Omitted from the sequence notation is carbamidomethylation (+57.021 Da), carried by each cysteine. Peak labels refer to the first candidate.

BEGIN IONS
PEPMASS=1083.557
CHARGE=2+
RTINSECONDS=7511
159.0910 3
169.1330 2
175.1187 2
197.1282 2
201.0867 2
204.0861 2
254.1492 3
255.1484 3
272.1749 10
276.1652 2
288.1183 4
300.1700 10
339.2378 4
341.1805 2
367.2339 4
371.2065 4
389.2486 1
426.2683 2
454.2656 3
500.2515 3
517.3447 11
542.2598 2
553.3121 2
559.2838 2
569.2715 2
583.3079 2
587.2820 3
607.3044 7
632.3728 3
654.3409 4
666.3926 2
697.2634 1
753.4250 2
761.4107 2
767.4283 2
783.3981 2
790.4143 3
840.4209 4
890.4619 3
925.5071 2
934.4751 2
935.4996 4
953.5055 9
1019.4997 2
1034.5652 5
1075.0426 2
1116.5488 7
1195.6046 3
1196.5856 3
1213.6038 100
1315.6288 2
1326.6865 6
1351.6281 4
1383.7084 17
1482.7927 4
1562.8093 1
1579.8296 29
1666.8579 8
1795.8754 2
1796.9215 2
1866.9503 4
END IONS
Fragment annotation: {"y(10)": 1213.60, "y(14)": 1579.83, "y(12)": 1383.71, "y(4)": 517.34, "a(2)": 272.17, "b(2)": 300.17, "b(9)": 953.51, "y(15)": 1666.86, "y(9)": 1116.55, "y(10)++": 607.30, "y(11)": 1326.69, "b(3)": 371.21, "b(9)-H2O": 935.50, "y(17)": 1866.95, "y(13)": 1482.79, "internal PVGL": 367.23, "b(8)": 840.42, "internal AES": 288.12, "immonium W": 159.09, "internal PVG": 254.15, "b(4)": 500.25, "y(5)": 632.37, "y(7)": 890.46, "y(10)-H2O": 1195.60, "b(5)": 587.28, "y(10)-NH3": 1196.59, "y(14)++": 790.41, "y(1)": 175.12, "a(5)": 559.28, "internal PV": 197.13, "precursor-NH3++": 1075.04, "y(6)": 761.41, "internal PV-CO": 169.13, "a(9)": 925.51, "y(8)": 1019.50, "b(5)-H2O": 569.27, "y(2)": 276.17, "internal SPVG": 341.18, "b(7)": 783.40, "internal AE": 201.09, "y(14)-NH3": 1562.81, "y(3)": 389.25, "internal PPEEED": 697.26}
Possible sequences: {"WLAESPVGLPPEEEDKLTR": 0.99}
PTMs: none
Intensity explained: 87%
Observed mass: 2165.099 Da

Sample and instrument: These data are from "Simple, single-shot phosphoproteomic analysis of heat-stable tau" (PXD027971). Organisms in this study: Macaca mulatta and Rattus norvegicus. Conditions of this sample: material: dorsolateral prefrontal cortex; time: 28.6 years of age; age group: aged; extract: heat-stable fraction, total lysate (unenriched). The digesting enzyme was trypsin. Measured on Q Exactive.